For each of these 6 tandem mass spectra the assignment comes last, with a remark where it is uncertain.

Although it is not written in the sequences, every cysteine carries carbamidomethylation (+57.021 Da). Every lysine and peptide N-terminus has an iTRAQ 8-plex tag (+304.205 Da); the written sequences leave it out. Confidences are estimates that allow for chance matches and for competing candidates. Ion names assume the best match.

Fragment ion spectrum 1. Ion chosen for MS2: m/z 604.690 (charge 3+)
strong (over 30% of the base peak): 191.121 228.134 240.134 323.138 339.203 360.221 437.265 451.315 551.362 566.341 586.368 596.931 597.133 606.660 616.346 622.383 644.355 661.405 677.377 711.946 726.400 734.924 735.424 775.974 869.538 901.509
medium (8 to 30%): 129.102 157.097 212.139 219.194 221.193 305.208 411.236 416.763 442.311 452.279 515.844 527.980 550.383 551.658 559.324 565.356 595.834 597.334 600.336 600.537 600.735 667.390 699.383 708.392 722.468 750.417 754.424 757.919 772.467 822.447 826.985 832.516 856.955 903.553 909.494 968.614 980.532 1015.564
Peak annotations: 305.21 intact tag; 452.28 b1; 565.36 b2; 595.83 y8++; 622.38 b3; 711.95 b8++; 775.97 b9++; 822.45 y4; 832.52 b5; 903.55 b6; 909.49 y5; 980.53 y6
Sequence: FLGPLASKQNQ(deam)
Assignment confidence: probable, 90%
Alternatives: FLGPLASKQN(deam)Q [unlikely, 10%]
The fragments leave the site open.

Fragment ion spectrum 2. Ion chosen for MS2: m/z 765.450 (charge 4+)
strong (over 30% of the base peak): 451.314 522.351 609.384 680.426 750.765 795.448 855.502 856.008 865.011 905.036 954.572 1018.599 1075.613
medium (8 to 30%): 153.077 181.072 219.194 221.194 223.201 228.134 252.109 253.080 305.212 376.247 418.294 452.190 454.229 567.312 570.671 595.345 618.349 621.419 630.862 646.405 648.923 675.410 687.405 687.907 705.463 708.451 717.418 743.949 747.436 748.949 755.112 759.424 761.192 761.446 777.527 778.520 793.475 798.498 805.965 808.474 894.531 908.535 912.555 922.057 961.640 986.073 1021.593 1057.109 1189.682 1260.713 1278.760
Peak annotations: 228.13 int VQ; 305.21 intact tag; 376.25 b1; 451.31 y1; 522.35 y2; 567.31 y8-NH3++; 609.38 y3; 675.41 b7++; 680.43 y4; 748.95 b8++; 795.45 y5; 805.97 b10++; 855.50 b11++; 856.01 b11++ M+1; 905.04 b12++; 908.54 y6; 954.57 b13++; 1018.60 b14++; 1075.61 b15++; 1189.68 b17++
Sequence: AIELADKFGGVVVQNLDASAK at M+1
Assignment confidence: confident, 98%

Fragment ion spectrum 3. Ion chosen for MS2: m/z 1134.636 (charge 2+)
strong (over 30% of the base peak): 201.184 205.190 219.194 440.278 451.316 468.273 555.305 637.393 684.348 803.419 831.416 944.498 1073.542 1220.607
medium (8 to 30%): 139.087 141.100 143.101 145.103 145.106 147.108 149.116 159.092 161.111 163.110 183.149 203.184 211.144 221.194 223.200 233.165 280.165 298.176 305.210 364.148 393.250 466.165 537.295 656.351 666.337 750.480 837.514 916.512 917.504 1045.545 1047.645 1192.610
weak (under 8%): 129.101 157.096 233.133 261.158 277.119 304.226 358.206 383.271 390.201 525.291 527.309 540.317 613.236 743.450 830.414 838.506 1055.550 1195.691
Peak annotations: 159.09 W immonium; 183.15 int PI-CO; 211.14 int PI; 233.17 int FI-CO; 261.16 int FI; 277.12 int EF; 280.17 int PIS-H2O; 298.18 int PIS; 305.21 intact tag; 364.15 int SEF; 390.20 int EFI; 440.28 a1; 451.32 y1; 468.27 b1; 527.31 a2; 537.30 b2-H2O; 555.31 b2; 637.39 y2; 656.35 a3; 666.34 b3-H2O; 684.35 b3; 750.48 y3; 803.42 a4; 831.42 b4; 837.51 y4; 944.50 b5; 1045.55 a6; 1047.65 y6; 1073.54 b6; 1192.61 a7; 1220.61 b7
Sequence: YSEFIEFPISIWK at M+1
Assignment confidence: confident, 99%

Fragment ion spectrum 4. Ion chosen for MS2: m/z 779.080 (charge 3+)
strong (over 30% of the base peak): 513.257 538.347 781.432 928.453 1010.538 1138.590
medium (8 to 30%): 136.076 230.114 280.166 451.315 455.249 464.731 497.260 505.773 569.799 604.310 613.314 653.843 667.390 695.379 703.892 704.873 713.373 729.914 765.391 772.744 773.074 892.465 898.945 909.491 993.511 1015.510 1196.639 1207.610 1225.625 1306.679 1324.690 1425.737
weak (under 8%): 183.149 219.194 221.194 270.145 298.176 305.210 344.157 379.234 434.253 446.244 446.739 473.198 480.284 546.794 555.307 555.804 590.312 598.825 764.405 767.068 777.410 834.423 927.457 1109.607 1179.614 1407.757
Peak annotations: 136.08 Y immonium; 230.11 int TQ; 280.17 int PIS-H2O; 298.18 int PIS; 305.21 intact tag; 344.16 int TQN; 434.25 b1; 446.24 y5-H2O++; 446.74 y5-NH3++; 451.32 y1; 455.25 y5++; 473.20 int TQNE; 497.26 y6-NH3++; 505.77 y6++; 538.35 y2; 546.79 y7-NH3++; 555.31 y7++; 555.80 y7++ M+1; 590.31 y8-NH3++; 598.83 y8++; 667.39 y3; 695.38 y10-NH3++; 703.89 y10++; 764.41 y4-NH3; 765.39 b4; 772.74 precursor-H2O+++; 773.07 precursor-NH3+++; 781.43 y4; 892.47 y5-NH3; 909.49 y5; 928.45 b5; 993.51 y6-NH3; 1010.54 y6; 1109.61 y7; 1138.59 b7; 1179.61 y8-NH3; 1196.64 y8; 1207.61 b8-H2O; 1225.63 b8; 1306.68 b9-H2O; 1324.69 b9; 1425.74 b10
Sequence: ETTEYPISVTQNESK at M+1
Assignment confidence: confident, 99%

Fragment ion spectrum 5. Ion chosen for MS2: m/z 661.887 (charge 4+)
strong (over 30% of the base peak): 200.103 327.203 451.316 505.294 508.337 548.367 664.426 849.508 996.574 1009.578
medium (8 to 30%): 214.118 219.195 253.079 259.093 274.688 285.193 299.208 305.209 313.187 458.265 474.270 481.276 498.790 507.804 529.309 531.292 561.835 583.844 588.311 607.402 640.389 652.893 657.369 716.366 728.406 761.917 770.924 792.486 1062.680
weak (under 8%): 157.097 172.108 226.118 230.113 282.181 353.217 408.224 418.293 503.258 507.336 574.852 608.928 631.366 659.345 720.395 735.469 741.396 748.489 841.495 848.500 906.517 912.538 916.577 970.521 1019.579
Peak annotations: 274.69 y2++; 305.21 intact tag; 418.29 b1; 451.32 y1; 458.27 b5++; 507.80 b6++; 548.37 y2; 583.84 b8-H2O++; 720.40 b11-H2O++; 748.49 y4; 770.92 b12-H2O++; 996.57 b6-H2O
Sequence: LHNVFVIGN(deam)GTTPQISLPK
Assignment confidence: unlikely, 35%
Alternatives: LHNVFVIGNGTTPQ(deam)ISLPK [unlikely, 5%]
The fragments leave the site open.

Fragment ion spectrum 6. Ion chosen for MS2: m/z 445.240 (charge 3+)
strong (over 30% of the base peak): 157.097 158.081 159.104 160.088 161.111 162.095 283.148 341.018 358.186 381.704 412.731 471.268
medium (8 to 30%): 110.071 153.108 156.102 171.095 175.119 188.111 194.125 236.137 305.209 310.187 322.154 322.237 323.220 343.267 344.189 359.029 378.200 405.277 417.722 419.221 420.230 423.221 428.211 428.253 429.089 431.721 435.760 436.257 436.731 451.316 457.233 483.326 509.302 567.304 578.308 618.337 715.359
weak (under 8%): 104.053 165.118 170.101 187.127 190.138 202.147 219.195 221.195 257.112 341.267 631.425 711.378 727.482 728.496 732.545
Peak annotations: 110.07 H immonium; 175.12 y1; 236.14 y4++; 358.19 b4++; 378.20 y6++; 431.72 b5++; 457.23 y8++; 471.27 y4; 578.31 b3; 618.34 y5; 715.36 b4
Sequence: DTGHFPAQR at M+1
Assignment confidence: probable, 95%

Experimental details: The sample was sourced from Phaeodactylum tricornutum. Cleaved with trypsin. Acquisition instrument: LTQ Orbitrap Velos.